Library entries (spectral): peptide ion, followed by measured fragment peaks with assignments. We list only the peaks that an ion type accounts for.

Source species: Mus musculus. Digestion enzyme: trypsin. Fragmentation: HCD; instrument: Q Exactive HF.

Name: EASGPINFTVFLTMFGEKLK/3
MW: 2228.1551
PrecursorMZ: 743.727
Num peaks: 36
173.092 66 a2
183.077 44 b2-H2O
201.087 32 b2
242.113 24 internal SGP
260.198 15 y2
268.165 10 internal GPI
270.107 26 b3-H2O
325.189 25 internal PIN
327.129 25 b4-H2O
345.156 30 internal NFT-H2O
363.167 12 internal NFT
388.291 16 y3
537.267 14 b6-H2O
555.288 13 b6
574.358 37 y5
607.325 8 y10 2+
656.864 9 y11 2+
707.389 15 y12 2+
721.427 63 y6
780.923 16 y13 2+
781.420 20 y13 2+ 13C
798.381 9 b8-H2O
829.430 12 y14-NH3 2+
837.947 40 y14 2+
852.467 49 y7
943.023 23 y16 2+
953.515 94 y8
971.528 12 y17 2+
1015.038 10 y18 2+
1016.520 8 b10
1066.598 51 y9
1213.661 100 y10
1312.735 42 y11
1413.777 55 y12
1560.824 17 y13
1674.873 20 y14
Match confidence: firm

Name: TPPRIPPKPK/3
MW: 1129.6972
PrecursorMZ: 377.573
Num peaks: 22
84.081 58 Imm-K-NH3
86.097 48 Imm-L/I
101.108 5 Imm-K
112.087 5 Imm-R-NH3
129.103 92 y1-H2O
129.113 9 Imm-R
130.087 22 y1-NH3
147.113 41 y1
171.113 45 a2
199.108 16 b2
226.155 30 y2-H2O
226.632 5 b4 2+
244.165 51 y2
323.208 11 internal PPK
343.890 34 y9 3+
367.246 6 internal PRI
452.265 6 b4
466.805 100 y8 2+
469.314 8 y4
515.333 35 y9 2+
566.369 9 y5
689.447 38 internal PRIPPK
Match confidence: firm